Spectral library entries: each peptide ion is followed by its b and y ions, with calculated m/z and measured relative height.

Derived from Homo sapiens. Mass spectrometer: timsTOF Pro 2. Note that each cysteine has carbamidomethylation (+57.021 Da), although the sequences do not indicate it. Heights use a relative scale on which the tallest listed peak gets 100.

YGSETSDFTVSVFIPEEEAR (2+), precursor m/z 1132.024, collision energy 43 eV
- {437.167, 63} "b4"
- {730.337, 50} "y6"
- {843.421, 39} "y7"
- {988.389, 41} "b9"
- {990.489, 100} "y8"
- {1087.458, 48} "b10"
- {1176.589, 50} "y10"
- {1376.706, 22} "y12"

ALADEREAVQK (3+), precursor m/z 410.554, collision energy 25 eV
- {275.171, 49} "y2"
- {430.235, 65} "y7(2+)"
- {487.749, 77} "y8(2+)"
- {523.267, 100} "y9(2+)"
- {574.320, 84} "y5"
- {579.809, 88} "y10(2+)"
- {730.421, 56} "y6"
- {974.490, 36} "y8"
- {1045.527, 23} "y9"

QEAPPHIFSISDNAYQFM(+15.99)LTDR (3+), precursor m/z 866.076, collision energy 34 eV
- {329.146, 30} "b3"
- {387.201, 30} "b7(2+)"
- {391.194, 22} "y3"
- {463.724, 36} "y7(2+)"
- {504.278, 54} "y4"
- {545.255, 52} "y8(2+)"
- {560.793, 32} "b10(2+)"
- {580.774, 31} "y9(2+)"
- {604.309, 43} "b11(2+)"
- {637.795, 36} "y10(2+)"
- {651.313, 39} "y5"
- {660.310, 12} "b6"
- {661.822, 27} "b12(2+)"
- {695.309, 31} "y11(2+)"
- {718.844, 10} "b13(2+)"
- {738.825, 42} "y12(2+)"
- {754.362, 39} "b14(2+)"
- {773.394, 15} "b7"
- {798.381, 100} "y6"
- {835.894, 34} "b15(2+)"
- {899.923, 35} "b16(2+)"
- {912.417, 14} "y15(2+)"
- {926.440, 80} "y7"
- {973.458, 35} "b17(2+)"
- {1007.495, 25} "b9"
- {1046.975, 19} "b18(2+)"
- {1089.503, 34} "y8"
- {1103.517, 21} "b19(2+)"
- {1120.579, 5} "b10"
- {1134.541, 17} "y19(2+)"
- {1154.041, 33} "b20(2+)"
- {1160.541, 31} "y9"
- {1170.060, 28} "y20(2+)"
- {1211.555, 20} "b21(2+)"
- {1234.581, 42} "y21(2+)"
- {1274.583, 33} "y10"
- {1389.610, 21} "y11"
- {1476.642, 6} "y12"
- {1507.718, 5} "b14"
- {1589.726, 34} "y13"

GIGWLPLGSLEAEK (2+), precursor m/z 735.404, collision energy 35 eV
- {414.214, 44} "b4"
- {527.298, 12} "b5"
- {676.351, 43} "y6"
- {733.373, 47} "y7"
- {737.434, 31} "b7"
- {846.457, 30} "y8"
- {943.509, 100} "y9"
- {1056.594, 30} "y10"
- {1299.694, 12} "y12"
- {1323.694, 17} "b13"

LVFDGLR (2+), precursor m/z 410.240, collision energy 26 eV
- {288.203, 24} "y2"
- {345.224, 25} "y3"
- {460.251, 22} "y4"
- {607.320, 100} "y5"
- {706.388, 24} "y6"

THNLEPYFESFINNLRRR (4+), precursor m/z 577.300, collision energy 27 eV
- {353.157, 32} "b3"
- {414.749, 60} "y6(2+)"
- {466.241, 45} "b4"
- {544.825, 15} "y8(2+)"
- {588.341, 100} "y9(2+)"
- {595.283, 64} "b5"
- {652.863, 43} "y10(2+)"
- {692.336, 35} "b6"
- {726.397, 59} "y11(2+)"
- {807.929, 60} "y12(2+)"
- {855.400, 42} "b7"
- {856.455, 30} "y13(2+)"

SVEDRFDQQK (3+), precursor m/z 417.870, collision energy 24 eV
- {403.230, 8} "y3"
- {411.217, 13} "y6(2+)"
- {468.730, 15} "y7(2+)"
- {489.220, 7} "b8(2+)"
- {518.257, 6} "y4"
- {533.252, 100} "y8(2+)"
- {582.786, 13} "y9(2+)"
- {587.278, 4} "b5"
- {665.325, 3} "y5"
- {821.426, 6} "y6"
- {849.374, 7} "b7"
- {936.453, 4} "y7"
- {1065.496, 2} "y8"

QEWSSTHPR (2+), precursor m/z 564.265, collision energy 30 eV
- {258.108, 49} "b2"
- {272.172, 43} "y2"
- {409.231, 73} "y3"
- {444.188, 56} "b3"
- {510.278, 25} "y4"
- {531.220, 13} "b4"
- {597.310, 71} "y5"
- {684.342, 61} "y6"
- {856.358, 21} "b7"
- {870.422, 100} "y7"
- {999.464, 10} "y8"

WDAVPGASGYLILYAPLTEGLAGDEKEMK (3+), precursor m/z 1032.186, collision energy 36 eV
- {302.114, 52} "b2"
- {373.151, 76} "b3"
- {454.213, 31} "y8(2+)"
- {472.219, 100} "b4"
- {569.272, 27} "b5"
- {876.430, 55} "y16(2+)"
- {932.972, 32} "y17(2+)"
- {1156.098, 26} "y21(2+)"
- {1199.614, 72} "y22(2+)"
- {1263.643, 35} "y24(2+)"
- {1307.615, 21} "y12"
- {1312.170, 56} "y25(2+)"

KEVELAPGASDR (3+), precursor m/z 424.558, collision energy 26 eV
- {243.632, 25} "b4(2+)"
- {301.648, 22} "y6(2+)"
- {357.213, 15} "b3"
- {377.178, 29} "y3"
- {448.215, 21} "y4"
- {486.256, 41} "b4"
- {505.237, 49} "y5"
- {599.340, 46} "b5"
- {602.289, 100} "y6"
- {670.377, 43} "b6"
- {673.326, 23} "y7"

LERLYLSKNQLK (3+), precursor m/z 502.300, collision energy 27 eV
- {260.197, 9} "y2"
- {338.195, 24} "b5(2+)"
- {388.255, 14} "y3"
- {399.235, 65} "b3"
- {415.758, 33} "y7(2+)"
- {438.253, 24} "b7(2+)"
- {502.298, 39} "y4"
- {502.300, 100} "b8(2+)"
- {512.319, 14} "b4"
- {559.322, 18} "b9(2+)"
- {623.351, 46} "b10(2+)"
- {630.393, 16} "y5"
- {675.382, 25} "b5"
- {679.893, 8} "b11(2+)"
- {696.404, 16} "y11(2+)"
- {717.425, 18} "y6"
- {788.466, 21} "b6"
- {830.509, 11} "y7"
- {875.499, 12} "b7"
- {993.573, 14} "y8"
- {1003.594, 4} "b8"

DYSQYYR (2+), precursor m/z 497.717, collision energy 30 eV
- {279.098, 12} "b2"
- {338.182, 15} "y2"
- {501.246, 45} "y3"
- {629.304, 13} "y4"
- {716.336, 100} "y5"
- {879.400, 14} "y6"

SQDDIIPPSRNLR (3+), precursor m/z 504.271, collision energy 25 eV
- {402.246, 43} "y3"
- {420.246, 61} "y7(2+)"
- {476.788, 7} "y8(2+)"
- {533.330, 30} "y9(2+)"
- {590.844, 19} "y10(2+)"
- {648.357, 100} "y11(2+)"
- {839.485, 25} "y7"
- {866.425, 29} "b8"